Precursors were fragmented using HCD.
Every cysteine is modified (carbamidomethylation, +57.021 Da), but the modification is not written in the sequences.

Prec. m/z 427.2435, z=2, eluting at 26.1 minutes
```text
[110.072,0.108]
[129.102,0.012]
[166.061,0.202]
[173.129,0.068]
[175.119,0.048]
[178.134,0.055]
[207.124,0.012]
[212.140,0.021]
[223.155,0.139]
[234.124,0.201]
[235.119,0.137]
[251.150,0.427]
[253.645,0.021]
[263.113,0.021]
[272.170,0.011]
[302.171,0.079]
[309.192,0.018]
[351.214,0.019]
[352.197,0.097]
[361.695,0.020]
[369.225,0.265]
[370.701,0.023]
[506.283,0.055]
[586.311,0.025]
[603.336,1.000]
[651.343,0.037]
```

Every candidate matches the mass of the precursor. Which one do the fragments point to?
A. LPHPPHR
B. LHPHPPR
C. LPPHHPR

Which one? B, LHPHPPR. The counts of b and y ions that match are 4 for A, 9 for B and 3 for C.

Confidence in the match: 0.99
Labelled peaks:
mz,ion
175.119,y1 +R
272.170,y2 +P
369.225,y3 +P
506.283,y4 +H
253.645,y4(2+)
603.336,y5 +P
302.171,y5(2+)
370.701,y6(2+) +H
251.150,b2 +LH
351.214,y3-H2O
352.197,y3-NH3
586.311,y5-NH3
223.155,a2
207.124,int HP-CO
235.119,int HP
110.072,imm H